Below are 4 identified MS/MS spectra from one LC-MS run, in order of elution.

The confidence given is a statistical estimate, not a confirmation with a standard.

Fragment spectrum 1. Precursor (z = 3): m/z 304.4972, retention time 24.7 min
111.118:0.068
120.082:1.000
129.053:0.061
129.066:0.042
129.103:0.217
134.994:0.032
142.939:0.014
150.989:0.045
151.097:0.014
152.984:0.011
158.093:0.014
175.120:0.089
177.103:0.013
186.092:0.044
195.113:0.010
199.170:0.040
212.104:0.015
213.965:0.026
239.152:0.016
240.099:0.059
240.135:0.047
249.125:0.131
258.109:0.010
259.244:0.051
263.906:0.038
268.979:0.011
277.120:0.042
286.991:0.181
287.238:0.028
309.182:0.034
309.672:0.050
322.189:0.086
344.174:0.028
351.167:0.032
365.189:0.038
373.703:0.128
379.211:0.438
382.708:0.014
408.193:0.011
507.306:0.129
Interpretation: FEQKGFR (confident)
Bond coverage: 6 of 6; Stretches of unproven order: none
Fragment matches:
120.082,Imm-F
158.093,y1-NH3
175.120,y1
240.099,int(EQ-H2O)
249.125,a2
258.109,int(EQ)
277.120,b2
309.672,y5-NH3++
322.189,y2
373.703,y6-H2O++
379.211,y3
382.708,y6++
507.306,y4

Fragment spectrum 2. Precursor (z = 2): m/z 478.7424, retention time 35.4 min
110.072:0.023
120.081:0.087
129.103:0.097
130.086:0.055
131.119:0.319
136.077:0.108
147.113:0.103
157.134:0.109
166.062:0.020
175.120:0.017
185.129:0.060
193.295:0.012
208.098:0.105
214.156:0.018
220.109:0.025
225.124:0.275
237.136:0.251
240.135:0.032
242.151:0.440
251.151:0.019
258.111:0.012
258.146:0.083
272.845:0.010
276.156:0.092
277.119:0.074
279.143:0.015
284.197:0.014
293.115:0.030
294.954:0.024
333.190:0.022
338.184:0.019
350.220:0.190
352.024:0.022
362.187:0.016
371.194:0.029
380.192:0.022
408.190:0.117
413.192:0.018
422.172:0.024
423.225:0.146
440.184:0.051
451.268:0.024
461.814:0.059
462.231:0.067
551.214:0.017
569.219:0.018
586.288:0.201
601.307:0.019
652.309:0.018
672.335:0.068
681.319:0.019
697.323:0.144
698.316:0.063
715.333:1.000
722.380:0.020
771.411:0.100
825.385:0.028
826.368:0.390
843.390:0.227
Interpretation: LQEYFEK (confident)
Bond coverage: 6 of 6; Stretches of unproven order: none
Fragment matches:
120.081,Imm-F
129.103,y1-H2O
130.086,y1-NH3
136.077,Imm-Y
147.113,y1
214.156,a2
225.124,b2-NH3
242.151,b2
258.111,int(QE)
258.146,y2-H2O
276.156,y2
277.119,int(FE)
293.115,int(EY)
371.194,b3
413.192,y6-H2O++
422.172,int(EYF-H2O)
423.225,y3
440.184,int(EYF)
586.288,y4
697.323,y5-H2O
715.333,y5
825.385,y6-H2O
826.368,y6-NH3
843.390,y6

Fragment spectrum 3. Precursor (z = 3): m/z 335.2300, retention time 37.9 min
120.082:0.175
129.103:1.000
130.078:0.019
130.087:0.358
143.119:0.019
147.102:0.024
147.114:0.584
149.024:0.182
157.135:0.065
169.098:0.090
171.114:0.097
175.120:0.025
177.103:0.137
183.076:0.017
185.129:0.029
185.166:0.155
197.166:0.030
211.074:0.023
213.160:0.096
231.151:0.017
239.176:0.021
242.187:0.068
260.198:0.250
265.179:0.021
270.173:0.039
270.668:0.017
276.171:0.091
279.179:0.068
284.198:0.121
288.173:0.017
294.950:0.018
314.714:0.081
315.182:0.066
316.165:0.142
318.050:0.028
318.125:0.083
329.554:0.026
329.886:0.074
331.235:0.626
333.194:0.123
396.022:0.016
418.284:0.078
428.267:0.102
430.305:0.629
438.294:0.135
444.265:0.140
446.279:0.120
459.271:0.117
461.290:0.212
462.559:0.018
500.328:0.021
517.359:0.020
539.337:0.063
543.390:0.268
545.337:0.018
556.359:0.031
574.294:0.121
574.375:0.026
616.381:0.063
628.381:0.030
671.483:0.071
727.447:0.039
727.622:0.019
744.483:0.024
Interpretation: KGFKLVALK (confident)
Bond coverage: 7 of 8; Stretches of unproven order: G2-F3
Fragment matches:
120.082,Imm-F
129.103,y1-H2O
130.087,y1-NH3
143.119,int(VA-CO)
147.114,y1
157.135,int(AL-CO)
169.098,b2-NH3
171.114,int(VA)
185.129,int(AL)
185.166,int(LV-CO)
213.160,int(LV)
231.151,b4++
242.187,y2-H2O
260.198,y2
276.171,int(FK)
279.179,b5-NH3++
284.198,int(LVA)
315.182,b3-H2O
316.165,b3-NH3
329.554,precursor-NH3+++
331.235,y3
333.194,b3
430.305,y4
438.294,y8++
444.265,b4-NH3
446.279,int(GFKL)
461.290,b4
543.390,y5
556.359,b5-H2O
574.375,b5
671.483,y6
727.447,b7-NH3
744.483,b7

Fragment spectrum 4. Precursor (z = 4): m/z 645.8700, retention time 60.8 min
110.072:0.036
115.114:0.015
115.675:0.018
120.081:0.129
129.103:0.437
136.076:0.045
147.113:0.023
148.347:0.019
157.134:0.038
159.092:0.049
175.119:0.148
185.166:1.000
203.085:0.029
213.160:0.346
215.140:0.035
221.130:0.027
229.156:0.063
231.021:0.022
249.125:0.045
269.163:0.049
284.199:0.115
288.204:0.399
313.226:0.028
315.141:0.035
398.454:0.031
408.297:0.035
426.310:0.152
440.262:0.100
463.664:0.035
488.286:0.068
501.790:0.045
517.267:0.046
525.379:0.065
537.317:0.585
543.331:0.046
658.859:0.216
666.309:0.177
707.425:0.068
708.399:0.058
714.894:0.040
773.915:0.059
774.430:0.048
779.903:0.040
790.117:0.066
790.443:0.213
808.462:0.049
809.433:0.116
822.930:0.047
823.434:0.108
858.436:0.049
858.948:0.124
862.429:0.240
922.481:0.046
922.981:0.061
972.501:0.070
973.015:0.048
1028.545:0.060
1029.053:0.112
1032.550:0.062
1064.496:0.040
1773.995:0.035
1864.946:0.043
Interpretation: LVALKLVQASEELLREHYAELR (fairly confident)
Bond coverage: 10 of 21; Stretches of unproven order: L1-V2, L4-K5, L6-V7, S10-E11, E12-Y18, A19-E20
Fragment matches:
110.072,Imm-H
136.076,Imm-Y
175.119,y1
185.166,a2
213.160,b2
284.199,b3
288.204,y2
313.226,int(ALK)
426.310,int(ALKL)
488.286,y4
525.379,b5
714.894,y11++
790.117,y20+++
822.930,y13++
858.436,y14++
922.481,y15++
922.981,y15++ M+1
1028.545,y17++
1029.053,y17++ M+1

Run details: Material from Homo sapiens was analysed. The proteins underwent trypsin digestion. Fragmentation = HCD.